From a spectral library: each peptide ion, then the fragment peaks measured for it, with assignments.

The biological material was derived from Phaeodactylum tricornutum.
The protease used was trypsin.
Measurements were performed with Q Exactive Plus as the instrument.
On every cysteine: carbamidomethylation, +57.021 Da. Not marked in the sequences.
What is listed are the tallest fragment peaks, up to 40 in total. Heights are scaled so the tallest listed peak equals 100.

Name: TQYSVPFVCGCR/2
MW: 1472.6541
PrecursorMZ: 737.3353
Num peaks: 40
110.0714 7
119.0815 24
120.0808 17 immonium F
129.1021 22
130.0862 7
136.0754 21 immonium Y
143.1176 32
147.1124 11
171.1123 7
173.1281 10
175.1187 15 y_1
181.0966 6
195.0757 14
199.1073 6
199.1800 10
200.1389 5
201.1228 6
212.1024 7 b_2-H2O
228.1342 7
230.1131 65 b_2
242.1491 5
328.1492 5
393.1757 9 b_3
445.1707 5
462.1971 13 b_4-H2O
492.2059 7
498.2554 5
552.1979 5 y_4
597.3234 5
607.3063 20
706.3789 6
876.4778 7
878.3516 5
895.3890 100 y_7
962.4755 8
994.4571 7 y_8
1075.5601 7
1081.4896 18 y_9
1244.5522 25 y_10
1248.5804 6
Confidence: firm

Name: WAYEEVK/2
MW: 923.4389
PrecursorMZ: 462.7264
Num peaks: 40
70.0655 6
72.0812 14 immonium V
84.0810 16 immonium K-NH3
86.0967 13
102.0552 4 immonium E
120.0806 5
129.1018 28 y_1-H2O
130.0646 34
130.0857 16 y_1-NH3
132.0803 33
136.0751 21 immonium Y
147.1121 30 y_1
158.0958 14
159.0909 100 immonium W
160.0753 5
170.0592 86
185.1065 5
187.0855 5
207.1117 8 internal AY-CO
213.1014 19
228.1693 4 y_2-H2O
230.1279 21 a_2
235.1067 12 internal AY
241.0973 16
246.1800 36 y_2
258.1227 10 b_2
259.0902 12 internal EE
265.1175 5 internal YE-CO
293.1113 13 internal YE
357.2113 13 y_3-H2O
364.1488 7 internal AYE
375.2225 7 y_3
376.1655 6
422.1535 18 internal YEE
456.2907 5
486.2546 7 y_4-H2O
493.1870 11 internal AYEE
504.2650 11 y_4
667.3268 21 y_5
738.3635 24 y_6
Confidence: firm

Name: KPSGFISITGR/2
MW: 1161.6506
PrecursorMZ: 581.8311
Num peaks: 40
84.0447 4
84.0811 100 immonium K-NH3
86.0967 29 immonium L/I
101.0711 3
101.1075 8 a_1
102.0551 3
110.0712 5
120.0806 11 immonium F
129.1019 36
130.0859 9
136.0753 5
147.1124 7
157.0966 9 internal PS-CO
158.0917 4 y_1-NH3
165.1381 4
175.1066 5
175.1185 11 y_1
185.0914 10 internal PS
203.1018 4
208.1439 3 b_2-H2O
209.1274 7 b_2-NH3
226.1541 17 b_2
235.1188 3
242.1124 4 internal PSG
258.1439 3
333.1868 3 y_3
361.1848 7
389.1801 7 internal PSGF
446.2734 3 y_4
517.7839 15 y_10^2
533.3029 17 y_5
572.8254 10 p-H2O^2
573.3210 14 p-NH3^2
646.3854 14 y_6
793.4543 5 y_7
847.4497 5
850.4747 17 y_8
919.4948 6 y_9-H2O
937.5067 34 y_9
1034.5590 51 y_10
Confidence: firm

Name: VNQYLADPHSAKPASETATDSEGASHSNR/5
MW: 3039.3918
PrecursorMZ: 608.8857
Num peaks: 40
214.1176 42 b_2
217.0805 21 internal SE
226.0807 21
235.1178 81 internal PH
243.1078 42 internal NQ
249.1588 43
257.1291 19 y_4^2
300.6431 24 y_5^2
332.1460 19
342.1768 30 b_3
364.6733 46 y_7^2
376.1917 52 y_3
406.1702 19 internal NQY
443.1898 32
472.7090 37 y_9^2
504.2499 21
513.2513 37 y_4
521.2828 31 internal PHSAK
535.7442 19
535.9953 24
555.7552 22
560.0081 49
560.2573 70
573.2617 39
580.7466 37 y_11^2
600.2813 57 y_5
616.2673 25 y_12^2
651.3192 25
666.7881 25 y_13^2
671.3219 24 y_6
728.3389 100 y_7
740.6725 25
746.3365 48 y_22^3
774.8341 20 y_15^2
811.3577 18
857.3834 31 y_8
858.8700 41 y_17^2
944.4149 39 y_9
1059.4434 33 y_10
1160.4890 31 y_11
Confidence: firm